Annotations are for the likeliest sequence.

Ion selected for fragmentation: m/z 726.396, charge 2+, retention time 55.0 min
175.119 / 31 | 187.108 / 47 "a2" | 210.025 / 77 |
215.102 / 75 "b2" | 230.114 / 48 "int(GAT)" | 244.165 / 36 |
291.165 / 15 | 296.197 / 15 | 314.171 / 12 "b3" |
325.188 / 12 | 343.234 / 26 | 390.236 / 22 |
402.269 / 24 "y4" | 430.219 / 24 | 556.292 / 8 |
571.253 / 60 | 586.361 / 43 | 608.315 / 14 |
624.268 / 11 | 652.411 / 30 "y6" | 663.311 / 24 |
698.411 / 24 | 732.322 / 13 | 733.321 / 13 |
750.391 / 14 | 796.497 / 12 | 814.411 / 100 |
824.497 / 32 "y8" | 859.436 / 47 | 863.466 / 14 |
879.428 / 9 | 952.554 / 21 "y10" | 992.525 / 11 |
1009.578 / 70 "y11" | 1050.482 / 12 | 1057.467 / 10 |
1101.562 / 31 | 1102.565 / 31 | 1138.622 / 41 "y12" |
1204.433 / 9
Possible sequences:
1. VDVEGGATAHIAALK	confident, 99%
Theoretical neutral mass: 1450.7780 Da
Intensity explained: 34%
Cleavages seen: 7 of 14
Protein match: Complement component C7 (CO7, B5X0R1)
Residues: 372-386
Observed mass: 1450.777 Da
Order not fixed by the main ion series: V1-D2, G6-A7, T8-A9, H10-I11, A12-K15

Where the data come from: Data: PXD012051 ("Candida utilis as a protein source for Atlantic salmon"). Organism: Salmo salar. Digested with trypsin. MS used: Q Exactive.